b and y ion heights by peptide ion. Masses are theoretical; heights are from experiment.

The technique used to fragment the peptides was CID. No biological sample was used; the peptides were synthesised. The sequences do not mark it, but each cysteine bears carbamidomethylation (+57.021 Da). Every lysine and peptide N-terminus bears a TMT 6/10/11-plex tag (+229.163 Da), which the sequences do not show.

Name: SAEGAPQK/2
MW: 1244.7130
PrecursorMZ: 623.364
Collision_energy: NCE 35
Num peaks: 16
317.202 10 b1
376.276 25 y1
388.239 13 b2
429.748 1 y6^2
465.266 2 y7^2
504.334 4 y2
517.282 43 b3
574.303 37 b4
601.387 100 y3
645.341 70 b5
672.424 9 y4
729.446 52 y5
742.393 2 b6
858.488 18 y6
870.452 14 b7
929.525 18 y7

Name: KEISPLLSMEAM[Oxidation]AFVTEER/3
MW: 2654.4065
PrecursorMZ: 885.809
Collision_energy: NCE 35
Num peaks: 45
304.162 4 y2
358.739 17 b2^2
415.281 13 b3^2
433.204 9 y3
458.797 26 b4^2
507.323 4 b5^2
534.252 26 y4
535.253 13 y9^2
563.865 61 b6^2
587.428 9 b1
599.774 9 y10^2
620.407 100 b7^2
633.320 22 y5
663.924 78 b8^2
665.294 13 y11^2
708.810 4 y12^2
716.471 4 b2
729.444 39 b9^2
765.352 9 y13^2
780.389 74 y6
793.965 78 b10^2
821.894 35 y14^2
829.555 70 b3
851.426 74 y7
870.421 26 y15^2
903.001 48 b12^2
913.937 9 y16^2
916.587 30 b4
938.520 70 b13^2
970.479 9 y17^2
998.461 22 y8
1012.054 30 b14^2
1013.640 22 b5
1061.588 35 b15^2
1069.498 22 y9
1112.112 17 b16^2
1126.724 13 b6
1176.633 13 b17^2
1198.541 22 y10
1239.808 22 b7
1241.155 17 b18^2
1326.840 9 b8
1329.581 13 y11
1416.613 30 y12
1529.697 4 y13

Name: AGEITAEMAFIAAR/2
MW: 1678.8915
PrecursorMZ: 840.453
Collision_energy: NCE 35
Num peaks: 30
301.207 28 b1
317.193 4 y3
358.229 28 b2
430.277 11 y4
454.737 4 y8^2
487.271 96 b3
490.255 9 y9^2
540.779 9 y10^2
577.346 36 y5
597.321 15 y11^2
600.355 57 b4
648.383 40 y6
661.842 53 y12^2
690.353 32 y13^2
701.403 72 b5
772.440 66 b6
779.423 89 y7
901.483 100 b7
908.466 36 y8
979.503 62 y9
1032.523 36 b8
1080.551 96 y10
1103.560 66 b9
1193.635 79 y11
1250.629 49 b10
1322.677 17 y12
1363.713 17 b11
1379.699 68 y13
1434.750 15 b12
1505.787 23 b13

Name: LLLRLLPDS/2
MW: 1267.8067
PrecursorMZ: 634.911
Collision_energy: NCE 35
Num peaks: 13
318.130 4 y3
343.254 3 b1
363.265 6 b4^2
419.807 3 b5^2
456.338 3 b2
476.349 12 b6^2
524.876 3 b7^2
569.422 2 b3
582.389 100 b8^2
725.523 1 b4
813.483 2 y7
926.567 5 y8
951.692 5 b6

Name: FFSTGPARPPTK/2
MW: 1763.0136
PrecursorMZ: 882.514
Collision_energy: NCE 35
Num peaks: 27
376.276 11 y1
377.239 33 b1
477.323 3 y2
498.314 1 y7^2
524.307 25 b2
526.824 8 y8^2
547.303 2 b8^2
574.376 9 y3
577.348 4 y9^2
611.339 23 b3
620.864 4 y10^2
671.429 100 y4
694.398 25 y11^2
712.387 20 b4
769.408 22 b5
827.530 11 y5
866.461 2 b6
898.567 2 y6
937.498 9 b7
995.620 29 y7
1052.641 48 y8
1093.599 58 b8
1153.689 26 y9
1190.652 1 b9
1240.721 38 y10
1387.790 46 y11
1388.752 34 b11

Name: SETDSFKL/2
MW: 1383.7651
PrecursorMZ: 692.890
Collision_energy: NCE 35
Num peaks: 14
317.202 8 b1
446.245 17 b2
489.360 14 y2
534.792 1 y7^2
547.292 8 b3
627.343 55 b7^2
636.428 50 y3
662.319 100 b4
723.460 88 y4
749.352 5 b5
838.487 9 y5
896.420 9 b6
939.535 23 y6
1068.578 12 y7

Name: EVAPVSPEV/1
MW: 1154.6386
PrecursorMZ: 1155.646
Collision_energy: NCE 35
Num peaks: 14
344.182 4 y3
359.213 14 b1
431.214 4 y4
458.281 30 b2
529.318 82 b3
530.282 3 y5
626.371 13 b4
627.335 19 y6
698.372 14 y7
725.440 58 b5
797.440 2 y8
812.472 100 b6
909.524 2 b7
1038.567 41 b8

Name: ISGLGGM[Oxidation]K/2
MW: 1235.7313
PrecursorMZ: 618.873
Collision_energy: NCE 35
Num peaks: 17
343.254 85 b1
375.723 2 y5^2
376.276 39 y1
404.233 2 y6^2
430.286 34 b2
447.749 4 y7^2
487.308 28 b3
523.311 11 y2
580.333 15 y3
600.392 92 b4
637.354 41 y4
657.413 26 b5
714.435 16 b6
750.438 13 y5
807.460 27 y6
861.470 17 b7
894.492 100 y7

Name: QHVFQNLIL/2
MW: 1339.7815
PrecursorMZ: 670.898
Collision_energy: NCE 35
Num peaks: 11
435.245 3 b5^2
492.287 30 y8^2
495.288 1 b2
548.809 100 b7^2
594.356 5 b3
600.372 1 y5
605.351 25 b8^2
741.424 3 b4
869.483 3 b5
983.526 1 b6
1096.610 1 b7

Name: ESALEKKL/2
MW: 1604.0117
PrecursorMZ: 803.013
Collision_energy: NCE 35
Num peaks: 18
359.213 14 b1
446.245 9 b2
488.334 4 y4^2
489.360 20 y2
517.282 17 b3
544.876 6 y5^2
558.837 7 b6^2
580.394 8 y6^2
623.910 46 y7^2
630.366 20 b4
737.466 100 b7^2
759.409 45 b5
846.618 40 y3
975.660 16 y4
1088.744 17 y5
1116.667 10 b6
1159.781 11 y6
1246.813 23 y7

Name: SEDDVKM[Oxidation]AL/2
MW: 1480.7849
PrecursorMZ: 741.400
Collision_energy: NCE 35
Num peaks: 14
317.202 4 b1
446.245 10 b2
561.272 53 b3
566.816 25 b6^2
583.302 1 y8^2
640.334 18 b7^2
676.299 100 b4
707.432 4 y4
775.367 6 b5
806.501 34 y5
921.528 30 y6
1036.555 6 y7
1132.625 2 b6
1165.597 3 y8

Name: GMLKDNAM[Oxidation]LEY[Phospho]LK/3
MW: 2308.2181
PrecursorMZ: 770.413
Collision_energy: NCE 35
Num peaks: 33
287.192 2 b1
376.276 23 y1
418.232 3 b2
431.220 2 y4^2
444.791 5 b4^2
487.762 1 y5^2
489.360 8 y2
502.304 100 b5^2
531.316 3 b3
559.326 21 b6^2
561.279 1 y6^2
594.844 28 b7^2
596.798 2 y7^2
653.819 3 y8^2
668.362 13 b8^2
711.333 9 y9^2
724.904 17 b9^2
732.389 26 y3
789.425 10 b10^2
861.432 7 y4
888.574 2 b4
889.962 2 y10^2
910.940 10 b11^2
946.504 2 y11^2
967.482 9 b12^2
974.516 15 y5
1003.601 5 b5
1012.024 3 y12^2
1117.644 1 b6
1121.552 3 y6
1188.681 2 b7
1192.589 2 y7
1306.632 11 y8